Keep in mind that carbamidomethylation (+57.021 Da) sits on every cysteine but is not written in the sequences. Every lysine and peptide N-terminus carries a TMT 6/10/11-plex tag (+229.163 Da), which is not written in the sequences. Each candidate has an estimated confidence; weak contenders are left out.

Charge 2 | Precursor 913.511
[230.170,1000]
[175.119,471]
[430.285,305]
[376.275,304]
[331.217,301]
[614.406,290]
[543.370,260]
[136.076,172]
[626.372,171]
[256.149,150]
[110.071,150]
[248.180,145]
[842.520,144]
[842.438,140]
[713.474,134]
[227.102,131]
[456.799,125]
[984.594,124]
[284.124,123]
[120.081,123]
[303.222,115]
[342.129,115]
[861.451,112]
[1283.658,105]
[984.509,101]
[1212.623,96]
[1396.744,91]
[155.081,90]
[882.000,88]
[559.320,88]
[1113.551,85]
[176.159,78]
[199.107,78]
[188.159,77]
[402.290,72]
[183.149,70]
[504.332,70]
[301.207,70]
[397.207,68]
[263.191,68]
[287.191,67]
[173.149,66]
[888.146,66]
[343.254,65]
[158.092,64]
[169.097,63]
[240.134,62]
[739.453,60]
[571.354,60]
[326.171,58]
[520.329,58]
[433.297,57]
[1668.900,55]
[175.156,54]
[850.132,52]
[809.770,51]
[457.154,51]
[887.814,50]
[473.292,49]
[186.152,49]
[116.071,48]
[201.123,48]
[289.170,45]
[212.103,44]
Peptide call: TVLAVEAAPGELVGDR
ID confidence: confident, 99%
Explained intensity: 54% | Taxon: Mus musculus | Observed mass: 1825.007 Da
Fragment matches:
- y1-17, 158.09
- y1, 175.12
- cleaved tag, 230.17
- internal AAP, 240.13
- internal PGE, 284.12
- a1, 303.22
- b1, 331.22
- internal PGEL, 397.21
- a2, 402.29
- b2, 430.29
- b3, 543.37
- y5, 559.32
- b4, 614.41
- b5, 713.47
- y8, 842.44
- b6, 842.52
- y10, 984.51
- b8, 984.59
- y11, 1113.55
- y12, 1212.62
- y13, 1283.66
- y14, 1396.74

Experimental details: Sample organism: Mus musculus. The enzyme used for digestion was trypsin. Precursors were fragmented using HCD; instrument: Q Exactive Plus.